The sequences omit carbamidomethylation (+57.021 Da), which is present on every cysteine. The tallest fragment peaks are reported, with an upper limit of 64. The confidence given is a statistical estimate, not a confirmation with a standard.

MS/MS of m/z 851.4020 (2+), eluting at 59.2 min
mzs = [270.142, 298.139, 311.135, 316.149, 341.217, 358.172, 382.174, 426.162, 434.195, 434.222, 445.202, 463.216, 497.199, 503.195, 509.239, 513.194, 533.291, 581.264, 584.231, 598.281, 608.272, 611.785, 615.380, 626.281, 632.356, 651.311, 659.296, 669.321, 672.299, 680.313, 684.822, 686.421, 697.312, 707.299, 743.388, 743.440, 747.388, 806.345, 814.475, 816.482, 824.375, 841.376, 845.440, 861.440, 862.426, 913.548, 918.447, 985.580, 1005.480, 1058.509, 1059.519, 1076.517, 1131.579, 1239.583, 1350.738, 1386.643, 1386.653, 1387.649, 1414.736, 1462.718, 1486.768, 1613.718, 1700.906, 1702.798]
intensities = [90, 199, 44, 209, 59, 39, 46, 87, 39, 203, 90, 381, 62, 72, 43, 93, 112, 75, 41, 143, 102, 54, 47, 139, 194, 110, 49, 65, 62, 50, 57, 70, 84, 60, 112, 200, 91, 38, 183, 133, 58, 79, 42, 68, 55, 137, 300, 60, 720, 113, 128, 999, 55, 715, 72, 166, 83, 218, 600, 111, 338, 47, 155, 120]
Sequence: DSIFYASGNDVVSEAK
Confidence: almost certain, 99%
Modifications: none
Intensity explained: 57%
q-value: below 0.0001
Observed mass: 1700.789 Da
Order not shown by the fragments: D1-I3, S13-K16
Identified fragments:
298.139: b3-H2O
311.135: int. FY
316.149: b3
382.174: int. FYA
434.222: y4
445.202: b4-H2O
463.216: b4
533.291: y5
598.281: a5
608.272: b5-H2O
611.785: y12-NH3++
626.281: b5
632.356: y6
669.321: a6
684.822: y13-H2O++
697.312: b6
747.388: y7
841.376: b8
861.440: y8
918.447: y9
1005.480: y10
1058.509: y11-H2O
1059.519: y11-H2O isotope
1076.517: y11
1239.583: y12
1386.653: y13
Likely co-fragmented peptide: ITAPDM(+15.99)AAVAGAANVAIK (2+), giving y6 615.380, y7 686.421, y8 743.440, y9 814.475, y10 913.548, y15 1414.736

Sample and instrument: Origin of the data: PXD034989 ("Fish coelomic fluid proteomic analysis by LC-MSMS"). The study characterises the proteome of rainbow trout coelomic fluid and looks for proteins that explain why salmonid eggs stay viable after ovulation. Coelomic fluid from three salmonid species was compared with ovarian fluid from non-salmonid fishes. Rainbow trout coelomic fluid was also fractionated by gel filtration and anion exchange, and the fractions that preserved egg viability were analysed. For digestion, trypsin was used. What were the spectra measured on? timsTOF Pro.